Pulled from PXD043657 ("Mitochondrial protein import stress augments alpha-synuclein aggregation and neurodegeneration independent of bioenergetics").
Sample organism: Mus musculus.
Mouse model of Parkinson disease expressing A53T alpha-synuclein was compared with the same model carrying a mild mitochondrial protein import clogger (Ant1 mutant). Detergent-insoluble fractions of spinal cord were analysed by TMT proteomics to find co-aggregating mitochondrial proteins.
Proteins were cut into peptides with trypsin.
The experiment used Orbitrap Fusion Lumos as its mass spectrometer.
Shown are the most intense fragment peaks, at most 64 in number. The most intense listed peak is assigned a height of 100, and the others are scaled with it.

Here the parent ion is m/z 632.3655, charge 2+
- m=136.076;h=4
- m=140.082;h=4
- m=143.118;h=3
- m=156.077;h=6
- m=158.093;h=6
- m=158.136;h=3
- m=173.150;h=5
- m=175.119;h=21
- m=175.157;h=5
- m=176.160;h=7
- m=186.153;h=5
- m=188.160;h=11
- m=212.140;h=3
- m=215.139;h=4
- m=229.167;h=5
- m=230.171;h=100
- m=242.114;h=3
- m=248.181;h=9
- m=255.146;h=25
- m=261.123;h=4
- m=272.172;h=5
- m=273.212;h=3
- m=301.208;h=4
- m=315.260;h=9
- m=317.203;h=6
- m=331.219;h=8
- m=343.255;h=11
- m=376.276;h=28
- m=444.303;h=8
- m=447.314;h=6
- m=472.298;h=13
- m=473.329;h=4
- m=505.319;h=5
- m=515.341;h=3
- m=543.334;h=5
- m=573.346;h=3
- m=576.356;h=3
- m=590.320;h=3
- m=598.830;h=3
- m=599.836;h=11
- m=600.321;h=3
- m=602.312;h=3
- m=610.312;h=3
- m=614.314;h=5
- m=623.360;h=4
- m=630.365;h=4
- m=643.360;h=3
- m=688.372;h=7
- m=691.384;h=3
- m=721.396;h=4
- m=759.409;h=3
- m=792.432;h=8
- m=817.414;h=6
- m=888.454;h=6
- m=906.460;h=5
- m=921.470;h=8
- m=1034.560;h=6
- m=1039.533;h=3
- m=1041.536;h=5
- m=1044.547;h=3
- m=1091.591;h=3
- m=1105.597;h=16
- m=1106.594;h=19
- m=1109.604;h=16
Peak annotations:
- 230.171: tag ion
- 376.276: y1+
- 472.298: b2+
- 343.255: b1+
- 315.260: a1+
- 444.303: a2+
- 792.432: y5+
- 921.470: y6+
- 888.454: b6+
- 543.334: b3+
- 505.319: y2+
- 721.396: y4+
- 623.360: p-H2O++
- 630.365: b4+
- 515.341: a3+
- 759.409: b5+
Leading candidate: (tmt)-LEASEEK(tmt) [99%]
Elemental formula: C49[13C]8H96N10[15N]2O19
Monoisotopic mass: 1262.7124 Da
Precursor error: +3.2 ppm
Backbone bonds with an ion: 6 of 6
Source protein: Histidine--tRNA ligase, cytoplasmic (Hars1, Q61035)
Observed mass: 1262.716 Da
Order not fixed by the main ion series: none